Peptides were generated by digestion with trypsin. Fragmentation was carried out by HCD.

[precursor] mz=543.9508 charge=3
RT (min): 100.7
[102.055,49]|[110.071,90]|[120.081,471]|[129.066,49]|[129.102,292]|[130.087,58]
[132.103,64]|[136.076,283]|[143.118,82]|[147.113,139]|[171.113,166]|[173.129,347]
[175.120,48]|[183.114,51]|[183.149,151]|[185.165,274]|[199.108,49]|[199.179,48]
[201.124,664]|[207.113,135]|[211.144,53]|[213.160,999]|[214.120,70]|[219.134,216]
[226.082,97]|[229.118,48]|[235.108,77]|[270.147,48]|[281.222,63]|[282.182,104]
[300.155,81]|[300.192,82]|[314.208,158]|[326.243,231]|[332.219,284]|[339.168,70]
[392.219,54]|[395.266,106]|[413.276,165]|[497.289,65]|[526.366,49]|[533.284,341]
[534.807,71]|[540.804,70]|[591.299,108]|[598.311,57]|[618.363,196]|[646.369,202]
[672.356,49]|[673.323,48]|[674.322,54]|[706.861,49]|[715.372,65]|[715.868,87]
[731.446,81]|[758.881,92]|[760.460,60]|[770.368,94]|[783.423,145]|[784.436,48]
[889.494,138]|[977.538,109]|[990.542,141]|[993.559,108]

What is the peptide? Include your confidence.
LSSFDSPLHLPNFR [very high, 99%]

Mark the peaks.
- imm(H), 110.07
- imm(F), 120.08
- a2, 173.13
- y1, 175.12
- b2-18, 183.11
- b2, 201.12
- b3-18, 270.15
- y6^2, 392.22
- y8^2, 497.29
- y4, 533.28
- y9^2, 540.80
- y10^2, 598.31
- y5, 646.37
- y12-17^2, 706.86
- y12^2, 715.37
- y12^2+i, 715.87
- y13^2, 758.88
- y6, 783.42
- y8, 993.56

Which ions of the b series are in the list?
b2.